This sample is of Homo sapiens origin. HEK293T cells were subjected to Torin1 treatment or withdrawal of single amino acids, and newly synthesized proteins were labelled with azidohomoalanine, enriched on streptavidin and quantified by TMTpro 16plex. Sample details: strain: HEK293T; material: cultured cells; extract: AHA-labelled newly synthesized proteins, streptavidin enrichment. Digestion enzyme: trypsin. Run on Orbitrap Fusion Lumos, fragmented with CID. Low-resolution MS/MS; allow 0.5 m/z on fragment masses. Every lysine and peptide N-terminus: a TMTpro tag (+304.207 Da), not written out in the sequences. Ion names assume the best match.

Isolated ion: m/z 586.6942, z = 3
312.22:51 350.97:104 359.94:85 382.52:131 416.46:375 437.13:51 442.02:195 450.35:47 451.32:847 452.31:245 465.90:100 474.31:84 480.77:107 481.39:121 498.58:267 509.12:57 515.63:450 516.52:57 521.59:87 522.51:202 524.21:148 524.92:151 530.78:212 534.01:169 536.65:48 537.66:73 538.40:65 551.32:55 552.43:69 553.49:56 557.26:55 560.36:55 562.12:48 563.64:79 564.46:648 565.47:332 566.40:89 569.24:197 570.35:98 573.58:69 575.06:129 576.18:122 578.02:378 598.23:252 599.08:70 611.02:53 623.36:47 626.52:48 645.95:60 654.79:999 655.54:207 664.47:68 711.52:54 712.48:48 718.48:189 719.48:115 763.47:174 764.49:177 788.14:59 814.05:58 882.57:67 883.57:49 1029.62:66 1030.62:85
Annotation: y1 (451.32) | y2 (564.46) | y3 (711.52) | b3 (560.36) | b5 (718.48) | b5++ (359.94) | b6++ (416.46) | b7++ (480.77) | b8++ (524.21) | b9++ (598.23) | b10++ (654.79) | b5-H2O++ (350.97) | b8-H2O (1029.62) | b8-H2O++ (515.63) | y1 iso1 (452.31) | b5 iso1 (719.48)
Best hit: AALSALESFLK
Confidence: likely
Precursor neutral mass: 1757.061 Da